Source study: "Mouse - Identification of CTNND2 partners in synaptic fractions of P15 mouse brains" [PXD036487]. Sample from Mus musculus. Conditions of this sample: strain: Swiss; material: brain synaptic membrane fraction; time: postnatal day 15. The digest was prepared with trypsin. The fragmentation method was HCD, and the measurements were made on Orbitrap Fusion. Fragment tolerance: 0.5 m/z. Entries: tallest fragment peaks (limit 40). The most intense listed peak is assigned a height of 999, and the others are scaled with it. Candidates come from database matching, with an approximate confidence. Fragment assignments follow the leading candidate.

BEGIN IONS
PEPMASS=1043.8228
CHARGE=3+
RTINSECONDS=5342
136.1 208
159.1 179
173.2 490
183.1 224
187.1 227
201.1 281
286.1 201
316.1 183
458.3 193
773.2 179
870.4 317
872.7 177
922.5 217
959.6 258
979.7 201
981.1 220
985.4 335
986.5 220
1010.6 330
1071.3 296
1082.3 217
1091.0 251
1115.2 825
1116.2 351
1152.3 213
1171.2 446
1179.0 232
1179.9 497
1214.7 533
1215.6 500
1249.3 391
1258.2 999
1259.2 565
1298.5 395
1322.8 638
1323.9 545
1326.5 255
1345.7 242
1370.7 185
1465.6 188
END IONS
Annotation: 870.4 = y7; 985.4 = y8 +D; 1298.5 = y11 +SLI; 1071.3 = y18++; 1115.2 = y19++ +S; 1179.0 = y20++ +Q; 1214.7 = y21++ +A; 1258.2 = y22++ +S; 1322.8 = y23++ +E; 1465.6 = y26++ +DGL; 201.1 = b2 +SL; 316.1 = b3 +D; 187.1 = b4++ +G; 773.2 = b8; 1249.3 = y22-H2O++; 183.1 = b2-H2O; 173.2 = a2; 458.3 = a5; 986.5 = y8 iso1
Top candidate: SLDGLESAQSEEEVDELSLIDHNEIMAR - 90%
Molecular formula: C129H209N35O53S
Calculated mass: 3128.4456 Da
Intensity explained: 53%
Backbone bonds with an ion: 12 of 27
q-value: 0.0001
Neutral mass: 3128.447 Da
Residues the ladder does not order: S1-L2, E11-L17, S18-I20, H22-R28